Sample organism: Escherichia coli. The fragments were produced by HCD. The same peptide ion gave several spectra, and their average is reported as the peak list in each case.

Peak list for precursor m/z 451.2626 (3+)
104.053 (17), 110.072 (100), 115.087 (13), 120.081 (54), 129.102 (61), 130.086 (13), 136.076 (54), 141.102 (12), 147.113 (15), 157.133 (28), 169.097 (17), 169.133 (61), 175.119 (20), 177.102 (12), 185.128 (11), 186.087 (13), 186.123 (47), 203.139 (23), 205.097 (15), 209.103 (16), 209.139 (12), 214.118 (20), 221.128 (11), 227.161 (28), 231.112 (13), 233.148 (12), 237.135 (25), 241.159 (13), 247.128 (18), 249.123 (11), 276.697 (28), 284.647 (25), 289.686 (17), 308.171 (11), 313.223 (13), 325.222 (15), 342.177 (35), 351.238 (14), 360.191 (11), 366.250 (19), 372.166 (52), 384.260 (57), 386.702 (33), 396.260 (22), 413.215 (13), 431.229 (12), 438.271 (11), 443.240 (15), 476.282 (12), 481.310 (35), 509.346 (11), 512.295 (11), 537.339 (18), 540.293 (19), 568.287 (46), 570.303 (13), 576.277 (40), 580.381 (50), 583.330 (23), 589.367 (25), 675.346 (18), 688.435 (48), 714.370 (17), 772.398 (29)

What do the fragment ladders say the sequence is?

Precursor at m/z 451.2626 and 3+, hence neutral mass 1350.766 Da.

y fragments, read from the C-terminus, starting with one water and one proton (19.018):
y ion 342.177: +323.159 = an unassigned stretch
y ion 413.215: +71.038 = A
y ion 576.277: +163.062 = Y
y ion 675.346: +99.069 = V
y ion 772.398: +97.052 = P
From the final y ion to the full peptide (MH+): 579.38 = an unassigned stretch

Take a proton (1.007) as the start and read the b series from the N-terminus:
b2 185.128: +184.121 = a gap consistent with A + L/I
b3 313.223: +128.095 = K
b4 384.260: +71.037 = A
b5 481.310: +97.050 = P
b6 580.381: +99.071 = V

So far the sequence reads {184.121}KAPVPVYA{323.159}, with masses in place of the unread parts.

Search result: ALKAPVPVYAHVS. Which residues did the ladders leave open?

AL accounts for the 184.121 gap (calc. 184.121).
HVS accounts for the 323.159 gap (calc. 323.159).
The whole peptide comes to 1350.766 Da, against 1350.766 measured.

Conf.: 0.99
Marked peaks: H immonium 110.072, Y immonium 136.076, a2 157.133, b2 185.128, b5^2 241.159, AHV internal 308.171, b3 313.223, y3 342.177, PVY internal 360.191, b4-H2O 366.250, YAH internal 372.166, b4 384.260, y7^2 386.702, KAPV internal 396.260, y4 413.215, PVYA internal 431.229, b5 481.310, PVYAH internal 568.287, y5 576.277, b6 580.381, y6 675.346, y7 772.398